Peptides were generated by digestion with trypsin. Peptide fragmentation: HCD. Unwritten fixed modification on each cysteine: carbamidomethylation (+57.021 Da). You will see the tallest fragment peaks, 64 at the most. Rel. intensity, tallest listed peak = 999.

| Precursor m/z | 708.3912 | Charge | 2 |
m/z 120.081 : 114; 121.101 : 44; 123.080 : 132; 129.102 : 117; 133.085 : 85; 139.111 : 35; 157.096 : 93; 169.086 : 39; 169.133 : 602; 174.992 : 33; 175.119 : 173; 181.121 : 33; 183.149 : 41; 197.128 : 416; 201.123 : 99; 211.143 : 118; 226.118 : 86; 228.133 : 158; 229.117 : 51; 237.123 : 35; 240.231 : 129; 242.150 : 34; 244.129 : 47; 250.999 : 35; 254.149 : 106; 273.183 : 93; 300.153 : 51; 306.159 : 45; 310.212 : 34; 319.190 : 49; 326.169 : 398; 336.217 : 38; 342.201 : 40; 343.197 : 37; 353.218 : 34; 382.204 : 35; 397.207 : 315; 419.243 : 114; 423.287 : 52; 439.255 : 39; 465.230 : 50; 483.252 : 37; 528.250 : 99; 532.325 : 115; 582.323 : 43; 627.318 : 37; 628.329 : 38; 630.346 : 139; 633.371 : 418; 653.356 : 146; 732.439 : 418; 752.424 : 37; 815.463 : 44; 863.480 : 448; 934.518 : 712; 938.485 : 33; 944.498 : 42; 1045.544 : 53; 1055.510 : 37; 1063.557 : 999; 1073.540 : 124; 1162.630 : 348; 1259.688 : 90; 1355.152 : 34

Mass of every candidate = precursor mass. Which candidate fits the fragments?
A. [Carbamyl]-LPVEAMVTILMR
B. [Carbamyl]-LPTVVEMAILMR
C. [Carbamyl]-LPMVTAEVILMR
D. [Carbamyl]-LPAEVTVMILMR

[Carbamyl]-LPVEAMVTILMR, option A. Matching the b and y ions to the spectrum gives 15 for A, 9 for B, 9 for C and 10 for D.

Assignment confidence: very high
Peak annotations: {"y1": 175.12, "y2": 306.16, "y3": 419.24, "y4": 532.33, "y5": 633.37, "y6": 732.44, "y7": 863.48, "y8": 934.52, "y9": 1063.56, "y10": 1162.63, "y11": 1259.69, "y11++": 630.35, "b1": 157.10, "b2": 254.15, "b3": 353.22, "y9-H2O": 1045.54, "a1": 129.10, "int. PV-CO": 169.13, "int. PV": 197.13, "int. VT": 201.12, "int. VE": 229.12, "int. VEA": 300.15, "int. PVE": 326.17, "int. PVEA": 397.21, "int. PVEAM": 528.25, "int. PVEAMV": 627.32}